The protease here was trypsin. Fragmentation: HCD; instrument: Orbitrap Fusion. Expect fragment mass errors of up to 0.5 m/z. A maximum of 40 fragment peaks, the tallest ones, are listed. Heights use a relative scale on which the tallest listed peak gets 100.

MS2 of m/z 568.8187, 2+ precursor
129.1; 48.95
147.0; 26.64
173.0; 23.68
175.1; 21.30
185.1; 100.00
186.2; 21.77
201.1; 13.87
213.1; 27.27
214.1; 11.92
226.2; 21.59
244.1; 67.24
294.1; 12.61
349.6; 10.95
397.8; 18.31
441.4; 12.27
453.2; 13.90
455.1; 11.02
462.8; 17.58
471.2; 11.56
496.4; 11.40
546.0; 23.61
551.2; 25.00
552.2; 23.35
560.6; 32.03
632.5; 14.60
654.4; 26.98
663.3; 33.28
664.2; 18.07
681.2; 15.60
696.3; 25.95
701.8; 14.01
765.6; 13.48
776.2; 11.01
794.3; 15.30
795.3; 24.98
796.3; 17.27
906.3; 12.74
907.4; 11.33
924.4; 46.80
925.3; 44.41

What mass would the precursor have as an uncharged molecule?
Applying (m/z − 1.00728) × 2 yields 1135.623 Da.

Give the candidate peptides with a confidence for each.
1. VIEVEHSVPK, 0.99

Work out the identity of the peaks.
  185.1 a2
  244.1 y2
  129.1 y1-H2O
  924.4 y8
  560.6 precursor-NH3²⁺
  213.1 b2
  147.0 y1
  696.3 y6
  795.3 y7
  397.8 b7²⁺
  462.8 y8²⁺
  794.3 b7

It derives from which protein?
Insulin-like growth factor 2 mRNA-binding protein 3-A (igf2bp3-a, O73932), residues 67 to 76 (not unique: other genes encoding it, 3).

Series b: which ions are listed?
b2 and b7.

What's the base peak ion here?
You are looking at a2 at m/z 185.1, which corresponds to the first 2 residues (VI), charge 1+, minus CO.

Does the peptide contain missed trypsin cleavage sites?
Zero missed sites.